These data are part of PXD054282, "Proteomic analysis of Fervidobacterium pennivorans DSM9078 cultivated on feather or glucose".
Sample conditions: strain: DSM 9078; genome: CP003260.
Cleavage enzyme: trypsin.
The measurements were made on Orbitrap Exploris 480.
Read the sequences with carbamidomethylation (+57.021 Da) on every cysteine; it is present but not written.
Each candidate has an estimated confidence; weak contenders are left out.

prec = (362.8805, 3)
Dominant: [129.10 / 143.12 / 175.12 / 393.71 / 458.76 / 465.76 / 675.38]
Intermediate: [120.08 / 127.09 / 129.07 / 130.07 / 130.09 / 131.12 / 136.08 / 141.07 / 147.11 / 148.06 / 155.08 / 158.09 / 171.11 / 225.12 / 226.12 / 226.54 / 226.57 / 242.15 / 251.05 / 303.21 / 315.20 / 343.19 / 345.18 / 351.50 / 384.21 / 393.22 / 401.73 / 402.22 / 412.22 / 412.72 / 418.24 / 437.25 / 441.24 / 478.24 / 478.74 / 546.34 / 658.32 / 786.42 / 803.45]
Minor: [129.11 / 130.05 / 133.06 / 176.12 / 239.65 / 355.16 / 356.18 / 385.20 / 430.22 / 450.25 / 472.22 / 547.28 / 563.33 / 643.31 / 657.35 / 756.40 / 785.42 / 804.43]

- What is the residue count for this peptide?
  The peptide has 9 residues.

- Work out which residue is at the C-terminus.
  Lysine, K.

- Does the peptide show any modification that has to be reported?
  None.

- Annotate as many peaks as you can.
  y1 +K = 147.11; y2 +R = 303.21; y3 +D = 418.24; y4 +K = 546.34; y5 +E = 675.38; y6 +Q = 803.45; y6 2+ = 402.22; y7 2+ +L = 458.76; b2 +GL = 171.11; y1-H2O = 129.10; y1-NH3 = 130.09; y6-H2O = 785.42; y6-NH3 = 786.42; y6-H2O 2+ = 393.22; y6-NH3 2+ = 393.71; y7-NH3 2+ = 450.25; a2 = 143.12; internal-LQ = 242.15; Imm-R = 129.11

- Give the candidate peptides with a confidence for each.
  1. GLLQEKDRK (prob. 0.99)

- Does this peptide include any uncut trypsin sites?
  2, C-terminal to K6 and R8.

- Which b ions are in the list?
  b2.